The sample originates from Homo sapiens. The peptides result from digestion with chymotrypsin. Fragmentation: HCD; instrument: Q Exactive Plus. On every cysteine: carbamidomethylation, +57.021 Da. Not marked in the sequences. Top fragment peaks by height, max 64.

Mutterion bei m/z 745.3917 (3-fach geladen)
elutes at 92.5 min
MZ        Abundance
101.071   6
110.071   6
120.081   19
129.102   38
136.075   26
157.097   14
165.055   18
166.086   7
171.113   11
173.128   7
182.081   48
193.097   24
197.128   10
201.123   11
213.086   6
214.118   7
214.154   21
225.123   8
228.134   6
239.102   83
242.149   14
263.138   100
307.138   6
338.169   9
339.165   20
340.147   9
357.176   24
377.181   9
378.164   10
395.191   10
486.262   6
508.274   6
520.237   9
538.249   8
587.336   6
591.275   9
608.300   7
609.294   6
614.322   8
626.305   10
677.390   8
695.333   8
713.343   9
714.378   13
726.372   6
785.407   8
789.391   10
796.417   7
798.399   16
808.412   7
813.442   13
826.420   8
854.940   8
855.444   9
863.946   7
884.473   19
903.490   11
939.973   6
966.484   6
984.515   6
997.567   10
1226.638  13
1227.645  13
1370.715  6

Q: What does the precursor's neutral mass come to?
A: 2233.153 Da [(m/z − 1.00728) × 3].

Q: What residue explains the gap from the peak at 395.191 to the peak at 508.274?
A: Observed 113.083, residue mass 113.084, matched to leucine or isoleucine (L/I).

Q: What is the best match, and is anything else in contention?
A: QLDPTASISAKVNNSSLIGVGY
Assignment confidence: confident

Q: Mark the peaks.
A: 239.102 -> y2, 182.081 -> y1, 129.102 -> int GV-CO, 136.075 -> immonium Y, 357.176 -> b3, 214.154 -> a2, 339.165 -> b3-H2O, 798.399 -> b16-H2O 2+, 242.149 -> b2, 157.097 -> int GV, 171.113 -> int IG, 201.123 -> int SI, 626.305 -> b6, 395.191 -> y4, 855.444 -> b17-NH3 2+, 340.147 -> b3-NH3, 338.169 -> y3, 713.343 -> b7, 377.181 -> y4-H2O, 695.333 -> b7-H2O, 826.420 -> b8, 225.123 -> b2-NH3, 854.940 -> b17-H2O 2+, 538.249 -> b5-NH3, 608.300 -> b6-H2O, 173.128 -> int SI-CO, 214.118 -> int VN, 796.417 -> y16-NH3 2+, 808.412 -> b8-H2O, 863.946 -> b17 2+, 101.071 -> a1, 609.294 -> b6-NH3, 213.086 -> int DP, 508.274 -> y5, 966.484 -> b10-H2O

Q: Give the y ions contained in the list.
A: y1, y2, y3, y4 and y5.

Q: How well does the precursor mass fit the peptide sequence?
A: The calculated value is m/z 745.3936, and the resulting error is -2.6 ppm.

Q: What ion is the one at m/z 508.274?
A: You are looking at y5 at m/z 508.274, which corresponds to the last 5 residues (IGVGY), charge 1+.

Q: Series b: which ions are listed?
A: b2, b3, b6, b7, b8 and b17.